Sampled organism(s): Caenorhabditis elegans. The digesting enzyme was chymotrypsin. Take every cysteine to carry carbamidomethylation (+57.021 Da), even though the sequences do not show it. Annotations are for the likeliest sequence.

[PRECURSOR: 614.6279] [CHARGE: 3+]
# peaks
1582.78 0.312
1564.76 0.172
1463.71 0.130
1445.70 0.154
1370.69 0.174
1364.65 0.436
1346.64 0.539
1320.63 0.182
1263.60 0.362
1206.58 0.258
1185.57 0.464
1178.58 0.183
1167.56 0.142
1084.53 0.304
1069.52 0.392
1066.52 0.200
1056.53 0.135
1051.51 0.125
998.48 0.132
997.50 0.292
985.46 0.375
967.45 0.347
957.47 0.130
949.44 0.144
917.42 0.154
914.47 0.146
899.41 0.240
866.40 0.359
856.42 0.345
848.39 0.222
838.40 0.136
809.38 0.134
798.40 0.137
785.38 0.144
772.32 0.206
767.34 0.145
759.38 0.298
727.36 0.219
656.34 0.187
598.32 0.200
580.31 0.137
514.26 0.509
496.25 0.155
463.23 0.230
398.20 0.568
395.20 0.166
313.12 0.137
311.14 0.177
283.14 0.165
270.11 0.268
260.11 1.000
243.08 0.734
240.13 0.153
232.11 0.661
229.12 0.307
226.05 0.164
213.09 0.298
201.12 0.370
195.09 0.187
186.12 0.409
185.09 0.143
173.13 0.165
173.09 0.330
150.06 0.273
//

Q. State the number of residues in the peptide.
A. Number of residues: 18.

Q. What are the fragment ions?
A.
* 514.26 = y5
* 656.34 = y7
* 785.38 = y8
* 856.42 = y9
* 985.46 = y10
* 1084.53 = y11
* 1185.57 = y12
* 1370.69 = y14
* 1582.78 = y16
* 260.11 = b2
* 201.12 = y2-H2O
* 496.25 = y5-H2O
* 838.40 = y9-H2O
* 967.45 = y10-H2O
* 1066.52 = y11-H2O
* 1167.56 = y12-H2O
* 1564.76 = y16-H2O
* 232.11 = a2
* 270.11 = PDG internal
* 395.20 = HGTV internal
* 398.20 = PDGK internal
* 598.32 = PDGKTV internal

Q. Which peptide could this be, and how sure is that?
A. {"VCPDGKTVEAEAAHGTVT": "99%"}

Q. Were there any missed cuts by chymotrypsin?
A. Missed sites: 0.

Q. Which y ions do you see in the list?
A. y5, y7, y8, y9, y10, y11, y12, y14 and y16.